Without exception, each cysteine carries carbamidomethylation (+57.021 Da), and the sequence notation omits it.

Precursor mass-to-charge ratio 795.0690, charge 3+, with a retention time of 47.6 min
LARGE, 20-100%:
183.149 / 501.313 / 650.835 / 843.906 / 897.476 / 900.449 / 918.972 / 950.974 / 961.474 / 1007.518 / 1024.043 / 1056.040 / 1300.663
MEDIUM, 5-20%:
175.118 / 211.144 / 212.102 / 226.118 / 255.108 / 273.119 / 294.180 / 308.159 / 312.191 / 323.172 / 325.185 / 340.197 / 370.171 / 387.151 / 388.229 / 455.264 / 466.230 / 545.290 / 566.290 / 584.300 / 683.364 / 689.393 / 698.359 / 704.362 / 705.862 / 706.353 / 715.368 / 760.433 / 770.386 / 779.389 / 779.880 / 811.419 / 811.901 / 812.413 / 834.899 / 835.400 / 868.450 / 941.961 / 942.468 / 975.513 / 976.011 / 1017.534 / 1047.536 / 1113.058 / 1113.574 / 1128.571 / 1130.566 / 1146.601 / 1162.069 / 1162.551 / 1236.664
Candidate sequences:
1) ASNPITIEEQPNKPTM[+15.9949]DLGGVR, 99%
Modified residues: oxidation on M16
Error: +0.1 ppm
Cleavages seen: 13 of 21
Measured neutral mass: 2382.185 Da
Stretches of unproven order: A1-S2, E9-Q10, P11-N12, P14-D17, G19-V21
Annotation: y1 (175.12), int(PI-CO) (183.15), int(PI) (211.14), int(NP) (212.10), int(QP) (226.12), b3-H2O (255.11), b3 (273.12), int(PIT-H2O) (294.18), int(PIT) (312.19), int(NPI) (325.19), int(PNK) (340.20), b4 (370.17), int(EEQ) (387.15), y4 (388.23), b5-NH3 (466.23), y5 (501.31), y10^2+ (545.29), b6-H2O (566.29), b6 (584.30), y12^2+ (650.84), y19^3+ (704.36), y13-H2O^2+ (705.86), y13-NH3^2+ (706.35), y14-H2O^2+ (770.39), y14^2+ (779.39), y15-H2O^2+ (834.90), y15-NH3^2+ (835.40), y15^2+ (843.91), y16-CH4SO^2+ (868.45), y9-CH4SO (897.48), y16^2+ (900.45), y17-CH4SO^2+ (918.97), y17-NH3^2+ (942.47), y17^2+ (950.97), y9 (961.47), y18-CH4SO^2+ (975.51), y18-CH4SO^2+ M+1 (976.01), y18^2+ (1007.52), y19-CH4SO^2+ (1024.04), y19-NH3^2+ (1047.54), y19^2+ (1056.04), y20^2+ (1113.06), y12-CH4SO (1236.66), y12 (1300.66)

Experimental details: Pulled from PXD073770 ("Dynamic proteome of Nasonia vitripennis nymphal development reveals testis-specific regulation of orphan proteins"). Sample organism: Nasonia vitripennis. The digest was prepared with trypsin. Spectra from Q Exactive HF.